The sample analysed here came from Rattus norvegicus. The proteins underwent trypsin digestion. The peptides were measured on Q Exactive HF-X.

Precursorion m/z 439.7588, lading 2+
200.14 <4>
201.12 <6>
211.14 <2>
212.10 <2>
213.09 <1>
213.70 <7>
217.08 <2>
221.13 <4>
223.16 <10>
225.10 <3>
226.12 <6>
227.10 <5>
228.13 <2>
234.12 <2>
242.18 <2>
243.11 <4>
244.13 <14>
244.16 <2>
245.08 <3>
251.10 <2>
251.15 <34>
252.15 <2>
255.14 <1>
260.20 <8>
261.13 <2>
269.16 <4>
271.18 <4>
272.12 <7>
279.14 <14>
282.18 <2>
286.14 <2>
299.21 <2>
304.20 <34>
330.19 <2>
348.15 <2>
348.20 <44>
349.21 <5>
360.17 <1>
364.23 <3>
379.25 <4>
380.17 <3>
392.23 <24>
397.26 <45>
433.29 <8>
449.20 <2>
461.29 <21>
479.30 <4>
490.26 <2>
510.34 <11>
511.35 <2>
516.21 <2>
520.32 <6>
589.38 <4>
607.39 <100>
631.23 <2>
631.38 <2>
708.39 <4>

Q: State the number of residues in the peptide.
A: It contains 8 residues.

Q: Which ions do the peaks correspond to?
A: 244.13 [a3], 251.15 [int(IH)], 260.20 [y2], 272.12 [b3], 304.20 [y5²⁺], 397.26 [y3], 461.29 [int(PIHL)], 510.34 [y4], 607.39 [y5]

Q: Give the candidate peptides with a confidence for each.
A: DGVPIHLK [highly likely, 90%]

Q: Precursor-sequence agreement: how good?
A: m/z calculated: 439.7584. Resulting error: +1.0 ppm.

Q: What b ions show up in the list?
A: b3.